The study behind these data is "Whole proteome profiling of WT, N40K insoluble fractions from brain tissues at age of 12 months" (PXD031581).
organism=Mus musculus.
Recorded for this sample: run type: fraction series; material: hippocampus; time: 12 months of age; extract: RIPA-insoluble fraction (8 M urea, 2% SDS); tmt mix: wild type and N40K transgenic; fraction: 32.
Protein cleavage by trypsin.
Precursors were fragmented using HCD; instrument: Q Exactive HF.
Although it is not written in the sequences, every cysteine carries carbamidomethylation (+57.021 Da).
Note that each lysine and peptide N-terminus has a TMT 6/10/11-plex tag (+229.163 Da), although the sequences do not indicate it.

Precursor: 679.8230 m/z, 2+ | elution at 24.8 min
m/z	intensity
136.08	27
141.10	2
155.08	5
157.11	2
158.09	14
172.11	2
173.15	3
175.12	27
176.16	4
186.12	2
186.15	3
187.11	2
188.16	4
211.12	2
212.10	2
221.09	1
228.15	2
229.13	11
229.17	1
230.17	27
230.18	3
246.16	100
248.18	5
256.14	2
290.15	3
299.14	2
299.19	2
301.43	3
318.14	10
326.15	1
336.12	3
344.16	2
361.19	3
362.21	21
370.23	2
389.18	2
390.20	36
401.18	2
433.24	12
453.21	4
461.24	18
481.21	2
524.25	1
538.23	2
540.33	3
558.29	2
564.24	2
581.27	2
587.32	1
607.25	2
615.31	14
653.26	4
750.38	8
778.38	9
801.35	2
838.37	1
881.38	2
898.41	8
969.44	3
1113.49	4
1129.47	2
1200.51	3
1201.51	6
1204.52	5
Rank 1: CAPGYYGDAR (confidence 99%)
Chemical formula: C56[13C]4H88N15[15N]O18S; Matched intensity: 84%; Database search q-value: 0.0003; From protein: Laminin subunit alpha-4 (Lama4, P97927); Position in protein: 224-233; Organism: Mus musculus; Precursor neutral mass: 1357.631 Da; Stretches of unproven order: Y6-G7
Assignments:
ion	m/z
Imm-Y	136.08
internal PG	155.08
y1-H2O	157.11
y1-NH3	158.09
y1	175.12
internal GY	221.09
y2-H2O	228.15
y2-NH3	229.13
cleaved tag	230.17
y2	246.16
internal PGY	318.14
internal YGD	336.12
y3-NH3	344.16
y3	361.19
a1	362.21
internal APGY	389.18
b1	390.20
y7²⁺	401.18
a2	433.24
b2	461.24
internal PGYY	481.21
internal PGYYG	538.23
b3	558.29
y5-NH3	564.24
y5	581.27
a4	587.32
b4	615.31
internal PGYYGD	653.26
a5	750.38
b5	778.38
y7	801.35
y8-NH3	881.38
y8	898.41
y9	969.44
b8	1113.49